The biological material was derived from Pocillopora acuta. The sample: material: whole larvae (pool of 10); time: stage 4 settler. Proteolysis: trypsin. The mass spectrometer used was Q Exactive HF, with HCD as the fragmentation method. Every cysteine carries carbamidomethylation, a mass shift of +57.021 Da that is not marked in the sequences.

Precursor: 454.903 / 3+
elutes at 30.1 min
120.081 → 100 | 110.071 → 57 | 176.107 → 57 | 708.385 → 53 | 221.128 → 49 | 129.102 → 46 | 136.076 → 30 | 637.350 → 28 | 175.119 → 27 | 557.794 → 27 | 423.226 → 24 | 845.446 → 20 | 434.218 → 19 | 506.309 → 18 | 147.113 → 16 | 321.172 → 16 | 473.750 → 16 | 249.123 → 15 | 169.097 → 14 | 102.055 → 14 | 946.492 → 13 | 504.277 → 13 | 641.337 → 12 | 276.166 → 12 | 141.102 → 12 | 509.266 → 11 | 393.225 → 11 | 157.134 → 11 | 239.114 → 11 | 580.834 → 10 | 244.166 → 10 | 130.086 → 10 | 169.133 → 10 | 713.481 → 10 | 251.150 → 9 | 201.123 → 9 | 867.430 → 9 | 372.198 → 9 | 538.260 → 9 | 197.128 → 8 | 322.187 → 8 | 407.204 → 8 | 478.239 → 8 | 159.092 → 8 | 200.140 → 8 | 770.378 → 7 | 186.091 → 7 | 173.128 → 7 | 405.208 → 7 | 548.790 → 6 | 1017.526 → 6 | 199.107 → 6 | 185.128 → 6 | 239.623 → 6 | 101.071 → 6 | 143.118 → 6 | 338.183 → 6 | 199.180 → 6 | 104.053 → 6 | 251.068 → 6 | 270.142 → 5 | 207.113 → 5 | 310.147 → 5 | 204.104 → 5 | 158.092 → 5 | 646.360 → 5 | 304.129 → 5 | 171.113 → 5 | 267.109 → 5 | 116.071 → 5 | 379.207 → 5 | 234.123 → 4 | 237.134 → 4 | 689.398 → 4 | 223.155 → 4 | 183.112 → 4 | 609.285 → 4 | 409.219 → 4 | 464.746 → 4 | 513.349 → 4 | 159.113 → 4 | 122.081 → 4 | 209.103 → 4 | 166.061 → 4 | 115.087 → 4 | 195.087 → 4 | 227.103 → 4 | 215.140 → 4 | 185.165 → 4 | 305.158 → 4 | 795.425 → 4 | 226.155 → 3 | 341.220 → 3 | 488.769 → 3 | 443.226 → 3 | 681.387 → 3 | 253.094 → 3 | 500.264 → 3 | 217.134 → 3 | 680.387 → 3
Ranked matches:
1. FTPATHAMLAFR, 0.99
Modified residues: none | Chemical formula: C63H95N17O15S | Cleavages seen: 10 of 11 | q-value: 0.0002 | Neutral mass: 1361.687 Da | Order taken from the database: F1-T2
What each peak is: 120.081 -> imm. F, 110.071 -> imm. H, 708.385 -> y6, 221.128 -> a2, 637.350 -> y5, 175.119 -> y1, 557.794 -> y10++, 423.226 -> y7++, 845.446 -> y7, 506.309 -> y4, 473.750 -> y8++, 249.123 -> b2, 169.097 -> internal-PA, 946.492 -> y8, 141.102 -> internal-PA-CO, 509.266 -> y9++, 393.225 -> y3, 239.114 -> internal-TH, 372.198 -> y10+++, 322.187 -> y2, 407.204 -> internal-PATH, 478.239 -> internal-PATHA, 548.790 -> y10-H2O++, 1017.526 -> y9, 199.107 -> internal-TP, 104.053 -> imm. M, 158.092 -> y1-NH3, 171.113 -> internal-TP-CO, 609.285 -> internal-PATHAM, 464.746 -> y8-H2O++, 209.103 -> internal-HA, 305.158 -> y2-NH3, 500.264 -> y9-H2O++
Further peaks fit a co-eluting peptide: LALHILHTFNM[+15.9949]VPEHVETR (5+, m/z 455.44): 185.128 -> b2, 276.166 -> y2, 405.208 -> y3, 504.277 -> y4, 641.337 -> y5, 770.378 -> y6, 867.430 -> y7